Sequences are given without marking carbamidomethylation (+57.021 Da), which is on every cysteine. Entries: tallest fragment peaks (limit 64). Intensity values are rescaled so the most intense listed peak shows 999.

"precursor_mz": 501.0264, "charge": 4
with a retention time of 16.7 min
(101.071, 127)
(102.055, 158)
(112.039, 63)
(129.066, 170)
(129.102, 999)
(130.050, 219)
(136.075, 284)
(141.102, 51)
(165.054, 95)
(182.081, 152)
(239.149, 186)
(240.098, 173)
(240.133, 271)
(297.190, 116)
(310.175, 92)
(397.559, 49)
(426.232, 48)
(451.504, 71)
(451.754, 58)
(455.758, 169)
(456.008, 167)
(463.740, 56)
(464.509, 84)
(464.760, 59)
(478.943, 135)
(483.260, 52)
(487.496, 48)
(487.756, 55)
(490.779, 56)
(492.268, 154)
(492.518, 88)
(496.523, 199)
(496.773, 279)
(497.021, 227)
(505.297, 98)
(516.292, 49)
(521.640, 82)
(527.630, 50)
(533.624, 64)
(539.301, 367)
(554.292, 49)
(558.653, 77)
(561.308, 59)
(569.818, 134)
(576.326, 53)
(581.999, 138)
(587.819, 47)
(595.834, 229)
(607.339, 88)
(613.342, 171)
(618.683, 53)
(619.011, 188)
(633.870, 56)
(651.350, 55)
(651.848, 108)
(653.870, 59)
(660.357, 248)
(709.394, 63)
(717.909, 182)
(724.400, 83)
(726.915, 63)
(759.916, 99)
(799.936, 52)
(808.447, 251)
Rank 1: [Acetyl]-SQKPAKEGPRLSKNQKY (99%)
Mods: acetylation on the N-terminus; Calculated mass: 2000.0803 Da; Precursor mass error: -1.9 ppm; Explained intensity: 47%; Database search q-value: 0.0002; Species: Homo sapiens
Annotated peaks:
(101.071, 127) immonium Q
(102.055, 158) a1
(112.039, 63) ?
(129.066, 170) ?
(129.102, 999) ?
(130.050, 219) b1
(136.075, 284) immonium Y
(141.102, 51) ?
(165.054, 95) ?
(182.081, 152) y1
(239.149, 186) ?
(240.098, 173) b2-H2O
(240.133, 271) ?
(297.190, 116) int KPA
(310.175, 92) y2
(397.559, 49) y10+++
(426.232, 48) int PAKE
(451.504, 71) ?
(451.754, 58) ?
(455.758, 169) ?
(456.008, 167) ?
(463.740, 56) ?
(464.509, 84) ?
(464.760, 59) ?
(478.943, 135) ?
(483.260, 52) b4
(487.496, 48) ?
(487.756, 55) ?
(490.779, 56) ?
(492.268, 154) ?
(492.518, 88) ?
(496.523, 199) parent-H2O++++
(496.773, 279) parent-NH3++++
(497.021, 227) parent-NH3++++ isotope
(505.297, 98) ?
(516.292, 49) ?
(521.640, 82) ?
(527.630, 50) ?
(533.624, 64) ?
(539.301, 367) y14+++
(554.292, 49) b5
(558.653, 77) ?
(561.308, 59) b10++
(569.818, 134) ?
(576.326, 53) ?
(581.999, 138) y15+++
(587.819, 47) ?
(595.834, 229) y10++
(607.339, 88) b16+++
(613.342, 171) ?
(618.683, 53) ?
(619.011, 188) ?
(633.870, 56) ?
(651.350, 55) y11-H2O++
(651.848, 108) y11-NH3++
(653.870, 59) ?
(660.357, 248) y11++
(709.394, 63) ?
(717.909, 182) ?
(724.400, 83) y12++
(726.915, 63) ?
(759.916, 99) y13++
(799.936, 52) y14-NH3++
(808.447, 251) y14++

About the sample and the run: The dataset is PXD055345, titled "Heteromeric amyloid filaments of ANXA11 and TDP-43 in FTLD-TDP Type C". This sample is of Homo sapiens origin. Sample details: material: prefrontal cortex, sarkosyl-insoluble filament extract; clinical group: FTLD-TDP type C; extract: sarkosyl-insoluble, chymotrypsin digest; fraction: 2. The protease used was chymotrypsin. The peptide ions were fragmented by HCD; the mass spectrometer was Q Exactive Plus.